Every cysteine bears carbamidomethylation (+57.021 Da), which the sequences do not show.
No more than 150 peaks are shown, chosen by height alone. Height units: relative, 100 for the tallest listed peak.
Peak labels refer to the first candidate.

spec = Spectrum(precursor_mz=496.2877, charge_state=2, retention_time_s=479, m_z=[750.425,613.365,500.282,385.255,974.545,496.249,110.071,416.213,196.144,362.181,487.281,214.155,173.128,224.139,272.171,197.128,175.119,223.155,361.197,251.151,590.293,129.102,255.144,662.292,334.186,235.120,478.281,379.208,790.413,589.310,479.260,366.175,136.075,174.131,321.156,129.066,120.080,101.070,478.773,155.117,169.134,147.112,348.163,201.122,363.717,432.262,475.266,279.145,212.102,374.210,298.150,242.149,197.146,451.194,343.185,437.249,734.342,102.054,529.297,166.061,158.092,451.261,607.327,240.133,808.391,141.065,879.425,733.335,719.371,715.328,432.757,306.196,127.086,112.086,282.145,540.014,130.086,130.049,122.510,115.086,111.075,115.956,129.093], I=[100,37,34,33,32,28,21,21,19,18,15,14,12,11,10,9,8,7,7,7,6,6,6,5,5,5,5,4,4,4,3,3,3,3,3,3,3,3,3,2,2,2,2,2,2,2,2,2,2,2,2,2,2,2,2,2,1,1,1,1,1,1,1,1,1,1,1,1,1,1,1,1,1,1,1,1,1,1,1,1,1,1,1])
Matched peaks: y1 (175.119) | y2 (272.171) | y3 (385.255) | y4 (500.282) | y5 (613.365) | y6 (750.425) | y7^2 (432.262) | b2 (242.149) | b3 (379.208) | y1-NH3 (158.092) | y2-NH3 (255.144) | b2-H2O (224.139) | b3-H2O (361.197) | b3-NH3 (362.181) | b4-NH3 (475.266) | b5-H2O (589.310) | b5-NH3 (590.293) | a1 (101.070) | a2 (214.155) | p-H2O^2 (487.281) | int(IH-CO) (223.155) | int(IH) (251.151) | int(HID) (366.175) | int(IHID) (479.260) | imm H (110.071) | imm R-NH3 (112.086) | imm H M+1 (111.075)
Rank 1: QIHIDIPR 99%
Mass error: -0.2 ppm
Share of listed intensity explained: 62%
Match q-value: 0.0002
Stretches of unproven order: none

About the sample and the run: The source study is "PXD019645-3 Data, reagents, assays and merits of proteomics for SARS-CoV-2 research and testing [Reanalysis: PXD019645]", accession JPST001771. Recorded for this sample: material: cells. Cleaved with trypsin. Run on Orbitrap Fusion Lumos.